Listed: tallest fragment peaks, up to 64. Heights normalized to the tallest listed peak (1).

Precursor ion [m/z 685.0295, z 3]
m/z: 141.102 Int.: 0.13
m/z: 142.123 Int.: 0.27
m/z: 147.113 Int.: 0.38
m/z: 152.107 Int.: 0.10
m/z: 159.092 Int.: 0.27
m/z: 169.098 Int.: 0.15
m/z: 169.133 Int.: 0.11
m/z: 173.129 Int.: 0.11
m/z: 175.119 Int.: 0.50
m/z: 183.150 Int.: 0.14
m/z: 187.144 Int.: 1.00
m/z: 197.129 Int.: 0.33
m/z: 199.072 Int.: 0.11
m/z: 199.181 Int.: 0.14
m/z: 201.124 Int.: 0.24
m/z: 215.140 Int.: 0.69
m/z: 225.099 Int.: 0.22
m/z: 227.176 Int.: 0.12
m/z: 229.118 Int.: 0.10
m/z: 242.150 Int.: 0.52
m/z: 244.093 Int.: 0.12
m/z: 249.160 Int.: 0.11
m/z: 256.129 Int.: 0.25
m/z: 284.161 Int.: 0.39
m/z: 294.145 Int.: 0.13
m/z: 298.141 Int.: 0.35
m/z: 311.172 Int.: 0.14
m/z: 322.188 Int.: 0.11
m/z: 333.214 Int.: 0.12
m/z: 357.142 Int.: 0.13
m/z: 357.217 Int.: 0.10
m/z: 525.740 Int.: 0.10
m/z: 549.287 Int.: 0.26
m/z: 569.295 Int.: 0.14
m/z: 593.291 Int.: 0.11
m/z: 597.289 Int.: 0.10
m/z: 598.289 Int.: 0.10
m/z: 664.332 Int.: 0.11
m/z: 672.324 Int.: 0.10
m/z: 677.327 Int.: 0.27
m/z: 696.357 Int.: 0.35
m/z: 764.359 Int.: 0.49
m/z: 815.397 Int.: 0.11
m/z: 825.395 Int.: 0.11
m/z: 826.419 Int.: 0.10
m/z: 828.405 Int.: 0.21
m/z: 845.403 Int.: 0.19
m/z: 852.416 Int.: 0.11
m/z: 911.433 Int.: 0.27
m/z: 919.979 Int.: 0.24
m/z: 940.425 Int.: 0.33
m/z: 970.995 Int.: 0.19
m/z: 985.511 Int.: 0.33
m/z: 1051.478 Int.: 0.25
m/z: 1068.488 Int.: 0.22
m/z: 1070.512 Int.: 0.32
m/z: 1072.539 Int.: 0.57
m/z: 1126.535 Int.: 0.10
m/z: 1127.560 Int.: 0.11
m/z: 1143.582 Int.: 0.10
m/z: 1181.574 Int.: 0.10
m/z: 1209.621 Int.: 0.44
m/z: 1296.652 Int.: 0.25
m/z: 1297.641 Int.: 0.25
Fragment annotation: 187.144 -> a2, 215.140 -> b2, 1072.539 -> y9, 175.119 -> y1, 1209.621 -> y10, 284.161 -> b3-H2O, 985.511 -> y8, 197.129 -> b2-H2O, 159.092 -> imm W, 1296.652 -> y11, 919.979 -> y16++, 815.397 -> y6
Candidate: LTSTLLQSHSGIEPWLDR
Match probability: 90%
Close rivals: none
Modifications: none
Intensity explained: 35%
Cleavages seen: 7 of 17
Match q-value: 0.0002
From protein: Disco-interacting protein 2 homolog A (Dip2a, Q8BWT5)
Protein positions: 112-129
Precursor neutral mass: 2052.067 Da
Apparently also in the isolation window: TLTPSGDLQETFSGMDQVK, 3+, precursor 685.33. Ions: 147.113 -> y1, 672.324 -> b7, 677.327 -> y6, 764.359 -> y7, 911.433 -> y8

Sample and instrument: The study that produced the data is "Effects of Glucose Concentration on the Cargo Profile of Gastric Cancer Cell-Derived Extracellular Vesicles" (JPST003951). Species: Mus musculus. Conditions of this sample: strain: GAN-KP gastric cancer cells; material: extracellular vesicles from conditioned medium. Digestion protease: trypsin. The mass spectrometer used for acquisition was Q Exactive.